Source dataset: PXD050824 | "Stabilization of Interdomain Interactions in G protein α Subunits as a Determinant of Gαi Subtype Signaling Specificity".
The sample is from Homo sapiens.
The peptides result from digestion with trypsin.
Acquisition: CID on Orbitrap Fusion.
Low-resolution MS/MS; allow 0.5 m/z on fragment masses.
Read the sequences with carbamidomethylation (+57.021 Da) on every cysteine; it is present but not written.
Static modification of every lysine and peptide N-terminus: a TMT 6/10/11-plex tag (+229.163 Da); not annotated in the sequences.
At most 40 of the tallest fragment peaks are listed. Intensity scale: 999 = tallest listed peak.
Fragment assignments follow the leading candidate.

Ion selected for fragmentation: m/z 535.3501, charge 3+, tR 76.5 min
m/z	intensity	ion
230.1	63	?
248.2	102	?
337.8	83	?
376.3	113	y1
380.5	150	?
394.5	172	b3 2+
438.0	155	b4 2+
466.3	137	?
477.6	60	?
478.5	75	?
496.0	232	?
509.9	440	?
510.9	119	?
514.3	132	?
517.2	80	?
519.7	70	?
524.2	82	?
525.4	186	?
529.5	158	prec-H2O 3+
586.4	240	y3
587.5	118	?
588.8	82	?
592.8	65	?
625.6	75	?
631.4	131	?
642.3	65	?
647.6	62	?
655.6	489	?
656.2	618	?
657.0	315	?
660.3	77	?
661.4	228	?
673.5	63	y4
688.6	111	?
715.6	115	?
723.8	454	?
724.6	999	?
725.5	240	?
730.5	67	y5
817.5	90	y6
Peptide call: KSLSGSPLK [0.99]
Formula: C64[13C]12H133N14[15N]3O19 | Calculated monoisotopic mass: 1603.0277 Da | Error: +0.5 ppm | Explained intensity: 14% | Cleavages seen: 5 of 8 | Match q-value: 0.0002 | Protein match: Tyrosine-protein kinase BAZ1B (BAZ1B, Q9UIG0) | Location: 344-352 | Organism: Homo sapiens | Order not shown by the fragments: K1-L3, P7-L8